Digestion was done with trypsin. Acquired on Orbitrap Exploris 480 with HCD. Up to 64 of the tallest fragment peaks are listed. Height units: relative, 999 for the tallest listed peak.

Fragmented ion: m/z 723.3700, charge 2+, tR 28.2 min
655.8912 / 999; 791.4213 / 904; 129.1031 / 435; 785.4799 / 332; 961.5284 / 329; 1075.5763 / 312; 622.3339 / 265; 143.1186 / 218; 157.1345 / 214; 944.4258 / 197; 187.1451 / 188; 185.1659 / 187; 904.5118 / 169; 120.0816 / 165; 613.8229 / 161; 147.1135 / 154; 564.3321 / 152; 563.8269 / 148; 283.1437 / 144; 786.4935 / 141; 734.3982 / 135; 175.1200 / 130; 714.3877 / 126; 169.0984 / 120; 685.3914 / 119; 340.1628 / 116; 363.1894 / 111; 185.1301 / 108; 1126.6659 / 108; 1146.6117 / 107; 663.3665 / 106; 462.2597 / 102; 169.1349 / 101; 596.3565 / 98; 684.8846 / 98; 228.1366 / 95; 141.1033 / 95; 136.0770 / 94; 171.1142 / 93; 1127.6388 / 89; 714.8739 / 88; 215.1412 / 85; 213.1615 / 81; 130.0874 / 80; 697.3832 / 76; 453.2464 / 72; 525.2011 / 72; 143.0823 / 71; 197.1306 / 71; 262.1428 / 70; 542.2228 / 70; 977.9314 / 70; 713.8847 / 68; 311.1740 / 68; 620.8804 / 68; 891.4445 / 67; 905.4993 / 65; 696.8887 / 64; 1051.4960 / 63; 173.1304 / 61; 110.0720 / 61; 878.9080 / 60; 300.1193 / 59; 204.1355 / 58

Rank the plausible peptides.
#1 SDPANGIGANFNLR, probable, 90%

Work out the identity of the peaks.
  791.4213 y7
  961.5284 y9
  1075.5763 y10
  622.3339 y12++
  904.5118 y8
  120.0816 F immonium
  613.8229 y12-NH3++
  283.1437 internal PAN
  734.3982 y6
  175.1200 y1
  340.1628 internal PANG
  1146.6117 y11
  663.3665 y5
  228.1366 internal GIG
  453.2464 internal PANGI
  525.2011 b6-NH3
  542.2228 b6
  300.1193 b3